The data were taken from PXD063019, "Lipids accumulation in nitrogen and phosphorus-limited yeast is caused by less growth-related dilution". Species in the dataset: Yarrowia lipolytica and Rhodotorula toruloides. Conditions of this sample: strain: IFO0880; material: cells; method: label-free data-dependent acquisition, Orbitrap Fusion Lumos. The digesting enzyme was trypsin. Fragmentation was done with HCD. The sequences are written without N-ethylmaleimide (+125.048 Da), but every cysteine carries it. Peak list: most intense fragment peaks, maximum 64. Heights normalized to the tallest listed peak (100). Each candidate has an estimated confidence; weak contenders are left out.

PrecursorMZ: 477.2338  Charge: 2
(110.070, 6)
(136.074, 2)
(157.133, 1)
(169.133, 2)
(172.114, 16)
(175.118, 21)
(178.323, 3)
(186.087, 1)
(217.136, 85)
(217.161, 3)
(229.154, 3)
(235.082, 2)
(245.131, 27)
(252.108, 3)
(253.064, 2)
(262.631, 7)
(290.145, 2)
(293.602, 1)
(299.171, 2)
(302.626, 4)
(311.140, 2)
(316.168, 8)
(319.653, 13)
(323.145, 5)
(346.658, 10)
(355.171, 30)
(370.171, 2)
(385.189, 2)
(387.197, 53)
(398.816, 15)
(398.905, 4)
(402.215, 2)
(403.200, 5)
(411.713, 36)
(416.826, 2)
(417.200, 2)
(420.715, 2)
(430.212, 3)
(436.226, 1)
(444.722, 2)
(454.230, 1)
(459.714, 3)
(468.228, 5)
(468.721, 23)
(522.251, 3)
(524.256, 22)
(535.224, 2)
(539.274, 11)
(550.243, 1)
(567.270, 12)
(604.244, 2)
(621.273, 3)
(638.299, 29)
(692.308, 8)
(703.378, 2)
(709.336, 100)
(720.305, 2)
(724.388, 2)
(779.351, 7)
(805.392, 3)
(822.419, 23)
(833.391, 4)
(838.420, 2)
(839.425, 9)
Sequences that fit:
1. MLANHPDR, very strong, 99%
Mods: none | Theoretical neutral mass: 952.4549 Da | Bonds covered: 7 of 7 | Measured neutral mass: 952.453 Da | Order not fixed by the main ion series: none
Matched peaks: 709.336 y6 | 217.136 a2 | 387.197 y3 | 411.713 y7++ | 355.171 y6++ | 638.299 y5 | 245.131 b2 | 822.419 y7 | 468.721 parent-NH3++ | 524.256 y4 | 175.118 y1 | 319.653 y5++ | 567.270 b5 | 539.274 a5 | 346.658 y6-NH3++ | 316.168 b3 | 692.308 y6-NH3 | 779.351 b7 | 262.631 y4++ | 110.070 imm. H | 403.200 y7-NH3++ | 468.228 parent-H2O++ | 323.145 ANH internal | 805.392 y7-NH3 | 252.108 NH internal | 621.273 y5-NH3 | 430.212 b4 | 290.145 y2 | 370.171 y3-NH3 | 402.215 a4 | 299.171 LAN internal | 311.140 y5-NH3++ | 186.087 AN internal | 436.226 LANH internal | 550.243 b5-NH3